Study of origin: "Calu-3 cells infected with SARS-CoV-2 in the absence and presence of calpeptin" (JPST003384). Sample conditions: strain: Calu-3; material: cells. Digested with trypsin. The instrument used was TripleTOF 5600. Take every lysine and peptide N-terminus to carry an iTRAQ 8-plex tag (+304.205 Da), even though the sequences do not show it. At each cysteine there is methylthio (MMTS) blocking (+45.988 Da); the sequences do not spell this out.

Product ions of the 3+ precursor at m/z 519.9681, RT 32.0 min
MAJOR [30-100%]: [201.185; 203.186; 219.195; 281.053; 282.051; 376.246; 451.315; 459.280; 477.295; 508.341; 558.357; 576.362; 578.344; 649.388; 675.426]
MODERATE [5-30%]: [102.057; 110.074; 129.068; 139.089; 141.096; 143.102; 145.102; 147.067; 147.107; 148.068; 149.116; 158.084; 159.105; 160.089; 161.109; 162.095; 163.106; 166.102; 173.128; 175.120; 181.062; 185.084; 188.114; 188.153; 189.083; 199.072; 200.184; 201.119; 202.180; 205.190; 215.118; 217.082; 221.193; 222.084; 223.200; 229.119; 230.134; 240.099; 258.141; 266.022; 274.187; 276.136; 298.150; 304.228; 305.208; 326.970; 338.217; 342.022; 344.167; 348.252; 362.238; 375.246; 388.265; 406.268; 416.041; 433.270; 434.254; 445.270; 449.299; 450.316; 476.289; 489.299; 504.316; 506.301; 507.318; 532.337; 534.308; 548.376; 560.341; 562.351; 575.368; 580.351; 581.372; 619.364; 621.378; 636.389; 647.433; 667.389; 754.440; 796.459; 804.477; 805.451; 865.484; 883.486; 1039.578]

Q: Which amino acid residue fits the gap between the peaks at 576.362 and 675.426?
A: The separation is 99.064, consistent with valine (V) at residue mass 99.068.

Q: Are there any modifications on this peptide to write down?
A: No, nothing to report.

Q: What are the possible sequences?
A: ATVVESSEK (confidence 0.99)

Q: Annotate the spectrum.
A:
305.208	tag ion
348.252	a1
376.246	b1
449.299	a2
451.315	y1
459.280	b2-H2O
477.295	b2
548.376	a3
558.357	b3-H2O
562.351	y2-H2O
576.362	b3
580.351	y2
647.433	a4
649.388	y3-H2O
667.389	y3
675.426	b4
804.477	b5

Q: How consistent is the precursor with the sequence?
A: Theoretical m/z = 519.9696, thus error = -3.0 ppm.

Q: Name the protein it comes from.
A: 14-3-3 protein gamma (YWHAG, P61981), residues 144 to 152.